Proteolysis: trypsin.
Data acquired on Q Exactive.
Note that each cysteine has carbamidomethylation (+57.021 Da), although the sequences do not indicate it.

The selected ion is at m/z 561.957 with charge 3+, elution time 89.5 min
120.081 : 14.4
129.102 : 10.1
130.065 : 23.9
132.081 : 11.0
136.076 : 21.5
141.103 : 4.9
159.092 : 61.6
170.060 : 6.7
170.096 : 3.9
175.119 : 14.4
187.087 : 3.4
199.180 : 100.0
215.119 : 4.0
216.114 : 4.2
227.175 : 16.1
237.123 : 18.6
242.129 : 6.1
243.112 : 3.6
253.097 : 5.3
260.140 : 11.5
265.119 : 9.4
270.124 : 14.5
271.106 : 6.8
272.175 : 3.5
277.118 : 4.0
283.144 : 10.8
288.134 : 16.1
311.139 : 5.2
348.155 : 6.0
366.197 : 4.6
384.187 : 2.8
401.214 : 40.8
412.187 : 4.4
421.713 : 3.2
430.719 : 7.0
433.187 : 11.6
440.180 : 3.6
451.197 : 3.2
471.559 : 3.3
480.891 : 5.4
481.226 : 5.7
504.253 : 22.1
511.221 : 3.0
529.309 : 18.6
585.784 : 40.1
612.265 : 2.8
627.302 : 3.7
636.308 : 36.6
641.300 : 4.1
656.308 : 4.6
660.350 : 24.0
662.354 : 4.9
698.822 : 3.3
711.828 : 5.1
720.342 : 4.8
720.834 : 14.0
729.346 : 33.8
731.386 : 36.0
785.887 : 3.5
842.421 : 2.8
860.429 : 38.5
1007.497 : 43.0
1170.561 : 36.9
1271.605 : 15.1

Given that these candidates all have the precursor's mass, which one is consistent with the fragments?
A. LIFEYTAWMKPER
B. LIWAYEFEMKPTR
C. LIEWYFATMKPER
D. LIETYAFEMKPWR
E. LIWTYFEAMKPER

Candidate E.

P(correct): 99%
Annotation:
  199.18 a2
  159.09 immonium W
  1007.50 y8
  401.21 y3
  585.78 y9^2
  860.43 y7
  1170.56 y9
  636.31 y10^2
  731.39 y6
  729.35 y11^2
  660.35 y5
  504.25 y8^2
  136.08 immonium Y
  237.12 internal TY-CO
  529.31 y4
  227.18 b2
  288.13 internal WT
  1271.61 y10
  270.12 internal WT-H2O
  120.08 immonium F
  175.12 y1
  720.83 y11-NH3^2
  433.19 internal WTY-H2O
  260.14 internal WT-CO
  283.14 internal YF-CO
  265.12 internal TY
  430.72 y7^2
  348.16 internal FEA
  311.14 internal YF
  720.34 y11-H2O^2
  366.20 y6^2
  412.19 internal TYF
  277.12 internal FE
  627.30 y10-H2O^2
  440.18 internal YFE
  785.89 y12^2
  451.20 internal WTY
  421.71 y7-H2O^2
  511.22 internal YFEA
  842.42 y7-H2O
  384.19 y3-NH3